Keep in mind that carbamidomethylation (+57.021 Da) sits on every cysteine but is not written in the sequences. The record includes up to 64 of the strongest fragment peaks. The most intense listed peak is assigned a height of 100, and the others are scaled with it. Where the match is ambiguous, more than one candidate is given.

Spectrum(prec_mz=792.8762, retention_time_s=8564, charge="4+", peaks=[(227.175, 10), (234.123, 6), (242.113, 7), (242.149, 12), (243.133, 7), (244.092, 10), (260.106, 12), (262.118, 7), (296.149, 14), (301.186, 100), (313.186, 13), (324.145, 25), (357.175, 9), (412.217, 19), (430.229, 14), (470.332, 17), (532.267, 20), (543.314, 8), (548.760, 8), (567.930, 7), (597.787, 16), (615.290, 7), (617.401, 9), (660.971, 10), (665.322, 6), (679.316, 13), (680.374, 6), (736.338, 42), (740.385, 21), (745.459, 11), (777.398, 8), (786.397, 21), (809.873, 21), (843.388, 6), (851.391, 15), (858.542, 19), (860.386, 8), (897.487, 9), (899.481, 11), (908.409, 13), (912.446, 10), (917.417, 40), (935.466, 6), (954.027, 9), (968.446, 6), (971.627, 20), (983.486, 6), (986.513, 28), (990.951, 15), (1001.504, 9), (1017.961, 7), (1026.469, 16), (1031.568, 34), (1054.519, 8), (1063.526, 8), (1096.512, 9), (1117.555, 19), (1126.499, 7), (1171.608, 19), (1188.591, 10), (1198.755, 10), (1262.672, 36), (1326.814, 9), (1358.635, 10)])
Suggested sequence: IDSRPAHSAQMYNFTNFAMSLNELEPGK
Conf.: confident
Alternative assignments: -
Mass error: -1.5 ppm
Intensity explained: 57%
Bond coverage: 16 of 27
Protein match: Oxysterol-binding protein (OSBPL2, A0A671TZI1)
Observed mass: 3167.476 Da
Order not shown by the fragments: I1-H7, S8-A9, T15-N16, N22-E23, P26-K28
Fragment annotation: 234.12 [int. NF-CO], 243.13 [int. EL], 244.09 [int. NE], 260.11 [int. QM], 262.12 [int. NF], 301.19 [y(3)], 357.18 [int. LNE], 412.22 [y(4)-H2O], 430.23 [y(4)], 532.27 [b(10)(2+)], 543.31 [y(5)], 597.79 [b(11)(2+)], 660.97 [b(17)(3+)], 679.32 [b(12)(2+)], 736.34 [b(13)(2+)], 777.40 [b(7)], 786.40 [y(7)], 809.87 [b(14)(2+)], 851.39 [b(15)-H2O(2+)], 899.48 [y(8)], 908.41 [b(16)-H2O(2+)], 917.42 [b(16)(2+)], 935.47 [b(9)], 986.51 [y(9)], 990.95 [b(17)(2+)], 1017.96 [b(18)-NH3(2+)], 1026.47 [b(18)(2+)], 1063.53 [b(10)], 1117.56 [y(10)], 1126.50 [b(20)-H2O(2+)], 1188.59 [y(11)]

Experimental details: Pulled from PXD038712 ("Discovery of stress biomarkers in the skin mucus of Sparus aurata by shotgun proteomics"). The sample under study is from Sparus aurata. Sample conditions: material: skin mucus; treatment: hypoxia. Enzymatic digestion was performed using trypsin. The mass spectrometer was Q Exactive.